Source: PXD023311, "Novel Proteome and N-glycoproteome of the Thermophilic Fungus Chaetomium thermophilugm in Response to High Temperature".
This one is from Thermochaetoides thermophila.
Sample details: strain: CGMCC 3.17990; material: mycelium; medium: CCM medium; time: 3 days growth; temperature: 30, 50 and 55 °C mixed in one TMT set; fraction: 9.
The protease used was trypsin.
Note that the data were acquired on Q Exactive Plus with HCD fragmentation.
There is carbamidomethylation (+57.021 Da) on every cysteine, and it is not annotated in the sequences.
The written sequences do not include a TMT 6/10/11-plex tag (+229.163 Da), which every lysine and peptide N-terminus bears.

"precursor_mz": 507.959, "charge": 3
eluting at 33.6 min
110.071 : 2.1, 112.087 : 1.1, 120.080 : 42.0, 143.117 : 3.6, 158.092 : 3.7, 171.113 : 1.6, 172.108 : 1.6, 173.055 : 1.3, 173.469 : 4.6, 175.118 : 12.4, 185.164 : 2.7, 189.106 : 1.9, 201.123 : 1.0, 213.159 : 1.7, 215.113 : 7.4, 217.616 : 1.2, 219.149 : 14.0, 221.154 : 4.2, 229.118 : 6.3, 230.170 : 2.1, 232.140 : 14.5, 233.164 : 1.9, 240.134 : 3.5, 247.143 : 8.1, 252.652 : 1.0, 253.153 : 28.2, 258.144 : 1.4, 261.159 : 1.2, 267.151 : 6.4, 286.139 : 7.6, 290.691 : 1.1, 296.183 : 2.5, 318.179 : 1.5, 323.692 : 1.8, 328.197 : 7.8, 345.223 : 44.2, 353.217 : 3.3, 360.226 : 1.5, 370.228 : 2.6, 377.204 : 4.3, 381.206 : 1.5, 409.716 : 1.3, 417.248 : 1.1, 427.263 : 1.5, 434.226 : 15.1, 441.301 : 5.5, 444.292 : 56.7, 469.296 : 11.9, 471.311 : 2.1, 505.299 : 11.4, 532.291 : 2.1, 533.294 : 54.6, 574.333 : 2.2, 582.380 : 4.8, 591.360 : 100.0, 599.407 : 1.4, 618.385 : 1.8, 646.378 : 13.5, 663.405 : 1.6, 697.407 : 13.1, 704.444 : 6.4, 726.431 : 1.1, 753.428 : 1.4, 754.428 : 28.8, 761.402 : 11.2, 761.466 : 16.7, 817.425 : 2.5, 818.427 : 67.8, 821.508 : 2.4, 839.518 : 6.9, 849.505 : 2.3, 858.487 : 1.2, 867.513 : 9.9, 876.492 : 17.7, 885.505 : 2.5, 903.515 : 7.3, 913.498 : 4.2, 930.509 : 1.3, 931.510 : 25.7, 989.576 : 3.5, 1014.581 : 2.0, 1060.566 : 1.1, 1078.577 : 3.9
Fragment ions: [(175.118, "y1"), (232.140, "y2"), (345.223, "y3"), (444.292, "y4"), (591.360, "y5"), (296.183, "y5++"), (704.444, "y6"), (761.466, "y7"), (876.492, "y8"), (989.576, "y9"), (377.204, "b1"), (434.226, "b2"), (533.294, "b3"), (646.378, "b4"), (761.402, "b5"), (818.427, "b6"), (931.510, "b7"), (1078.577, "b8"), (158.092, "y1-NH3"), (215.113, "y2-NH3"), (328.197, "y3-NH3"), (427.263, "y4-NH3"), (574.333, "y5-NH3"), (370.228, "b2-CH4SO"), (469.296, "b3-CH4SO"), (582.380, "b4-CH4SO"), (697.407, "b5-CH4SO"), (754.428, "b6-CH4SO"), (867.513, "b7-CH4SO"), (913.498, "b7-H2O"), (1014.581, "b8-CH4SO"), (1060.566, "b8-H2O"), (505.299, "a3"), (618.385, "a4"), (903.515, "a7"), (143.117, "int(GL-CO)"), (171.113, "int(GL)"), (173.055, "int(N(+0.98)G)"), (185.164, "int(VL-CO)"), (201.123, "int(LN(+0.98)-CO)"), (213.159, "int(VL)"), (219.149, "int(FV-CO)"), (229.118, "int(LN(+0.98))"), (233.164, "int(LF-CO)"), (247.143, "int(FV)"), (261.159, "int(LF)"), (286.139, "int(LN(+0.98)G)"), (318.179, "int(GLF)"), (360.226, "int(LFV)"), (417.248, "int(GLFV)"), (112.087, "imm. R-NH3"), (120.080, "imm. F"), (230.170, "intact tag")]
Best hit: M(+15.99)GVLN(+0.98)GLFVLGR [confident]
Theoretical neutral mass: 1520.8588 Da | Explained intensity: 87% | Source protein: ATP citrate synthase (CTHT_0015950, G0S246) | Organism: Chaetomium thermophilum | Residues the ladder does not order: none